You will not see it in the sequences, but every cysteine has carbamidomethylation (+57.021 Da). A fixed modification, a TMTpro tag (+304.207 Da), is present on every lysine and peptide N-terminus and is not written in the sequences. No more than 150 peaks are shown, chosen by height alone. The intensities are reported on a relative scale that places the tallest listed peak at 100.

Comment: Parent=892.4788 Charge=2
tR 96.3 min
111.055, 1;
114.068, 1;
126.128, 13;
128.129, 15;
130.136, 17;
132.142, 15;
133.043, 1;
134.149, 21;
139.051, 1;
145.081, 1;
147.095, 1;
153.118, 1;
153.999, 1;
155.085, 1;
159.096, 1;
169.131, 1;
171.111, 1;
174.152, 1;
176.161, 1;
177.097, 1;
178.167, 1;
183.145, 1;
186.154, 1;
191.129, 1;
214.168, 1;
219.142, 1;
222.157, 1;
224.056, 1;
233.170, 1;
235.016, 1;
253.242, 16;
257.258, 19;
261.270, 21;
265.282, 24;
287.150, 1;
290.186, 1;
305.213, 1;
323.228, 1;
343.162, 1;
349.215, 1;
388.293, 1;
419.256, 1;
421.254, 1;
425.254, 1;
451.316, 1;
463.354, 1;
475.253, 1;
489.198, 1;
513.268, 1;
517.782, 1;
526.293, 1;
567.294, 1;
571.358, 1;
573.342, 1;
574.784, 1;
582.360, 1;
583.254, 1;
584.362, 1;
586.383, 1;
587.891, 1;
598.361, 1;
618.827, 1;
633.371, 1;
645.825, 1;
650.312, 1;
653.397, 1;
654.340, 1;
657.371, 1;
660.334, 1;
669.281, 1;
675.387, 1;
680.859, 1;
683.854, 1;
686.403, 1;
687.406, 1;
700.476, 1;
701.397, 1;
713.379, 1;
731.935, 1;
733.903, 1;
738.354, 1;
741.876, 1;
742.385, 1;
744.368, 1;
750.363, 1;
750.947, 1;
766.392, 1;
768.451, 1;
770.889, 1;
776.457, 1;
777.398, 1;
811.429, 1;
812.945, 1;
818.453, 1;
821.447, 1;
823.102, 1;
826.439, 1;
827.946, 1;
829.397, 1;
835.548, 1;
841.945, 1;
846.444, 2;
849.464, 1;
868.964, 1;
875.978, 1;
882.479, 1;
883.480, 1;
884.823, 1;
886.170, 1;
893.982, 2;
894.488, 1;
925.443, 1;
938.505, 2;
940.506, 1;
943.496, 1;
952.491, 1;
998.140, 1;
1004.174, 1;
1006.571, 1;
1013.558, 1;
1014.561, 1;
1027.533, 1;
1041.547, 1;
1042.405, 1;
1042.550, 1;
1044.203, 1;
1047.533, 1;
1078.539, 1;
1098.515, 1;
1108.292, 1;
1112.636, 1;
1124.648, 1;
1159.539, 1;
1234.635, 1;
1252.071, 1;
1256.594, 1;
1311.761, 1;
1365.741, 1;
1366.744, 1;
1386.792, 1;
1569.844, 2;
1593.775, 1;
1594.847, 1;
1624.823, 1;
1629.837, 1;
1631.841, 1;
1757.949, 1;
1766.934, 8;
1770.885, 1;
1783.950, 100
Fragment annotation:
451.316: y(1) +K
582.360: y(2) +M
742.385: y(3) +C
938.505: y(5) +PV
419.256: b(1) +N
573.342: b(3) +GP
686.403: b(4) +L
846.444: b(5) +C
943.496: b(6) +P
818.453: a(5)
883.480: precursor-H2O++
1783.950: precursor
133.043: immonium C(cam)
305.213: whole tag
126.128: tag reporter
128.129: tag reporter
130.136: tag reporter
132.142: tag reporter
134.149: tag reporter
687.406: b(4) iso1
Call: NGPLCPVCMK (60%) / another sequence or form (40%)

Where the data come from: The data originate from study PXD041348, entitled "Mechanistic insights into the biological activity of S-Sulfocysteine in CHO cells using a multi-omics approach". The biological material was derived from Cricetulus griseus. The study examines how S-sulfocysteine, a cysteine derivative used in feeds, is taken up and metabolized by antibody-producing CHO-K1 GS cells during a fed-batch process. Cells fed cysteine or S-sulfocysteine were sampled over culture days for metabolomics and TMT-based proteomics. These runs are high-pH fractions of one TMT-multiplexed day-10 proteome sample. The sample: run type: fraction series; strain: CHO-K1 GS; material: cells; extract: tryptic peptides, high pH reversed-phase fraction; fraction: fraction 4. The proteins had been digested by trypsin. Data were collected on timsTOF Pro.